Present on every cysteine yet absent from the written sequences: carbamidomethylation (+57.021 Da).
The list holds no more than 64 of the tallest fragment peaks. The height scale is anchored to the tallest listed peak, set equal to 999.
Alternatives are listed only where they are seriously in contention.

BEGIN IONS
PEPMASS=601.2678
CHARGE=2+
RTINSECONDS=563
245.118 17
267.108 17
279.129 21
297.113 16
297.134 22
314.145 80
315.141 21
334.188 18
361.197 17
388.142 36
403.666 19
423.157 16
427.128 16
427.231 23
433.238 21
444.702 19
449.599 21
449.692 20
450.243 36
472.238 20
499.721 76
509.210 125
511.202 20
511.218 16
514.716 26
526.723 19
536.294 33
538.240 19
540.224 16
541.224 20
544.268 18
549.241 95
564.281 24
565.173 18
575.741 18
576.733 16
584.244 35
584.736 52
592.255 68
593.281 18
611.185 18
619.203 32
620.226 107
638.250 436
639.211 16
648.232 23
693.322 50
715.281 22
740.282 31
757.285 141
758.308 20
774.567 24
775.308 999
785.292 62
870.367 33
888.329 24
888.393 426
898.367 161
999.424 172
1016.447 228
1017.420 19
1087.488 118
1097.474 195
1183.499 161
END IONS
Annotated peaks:
245.118  y2-NH3
267.108  internal-HE
297.113  b3-NH3
314.145  b3
427.231  b4
444.702  y7++
450.243  internal-AQLH
499.721  y8-H2O++
509.210  y4
564.281  b5
592.255  p-H2O++
638.250  y5
693.322  b6
757.285  y6-H2O
775.308  y6
870.367  y7-H2O
888.393  y7
999.424  y8-NH3
1016.447  y8
1087.488  y9
ID: NAQLHECSSR
Confidence: 99%
Formula: C46H76N18O18S | Calculated monoisotopic mass: 1200.5306 Da | Matched intensity: 66% | Bond coverage: 6 of 9 | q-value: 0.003 | Source protein: Zona pellucida sperm-binding protein 3 (Zp3, P10761) | Species: Mus musculus | Observed mass: 1200.521 Da | Specificity: one end was not made by the enzyme | Residues whose order the peaks leave open: C7-R10

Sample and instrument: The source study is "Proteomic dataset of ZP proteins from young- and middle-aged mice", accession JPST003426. Organism of origin: Mus musculus. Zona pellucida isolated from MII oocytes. Recorded for this sample: material: zona pellucida from MII oocytes. Cleavage enzyme: trypsin.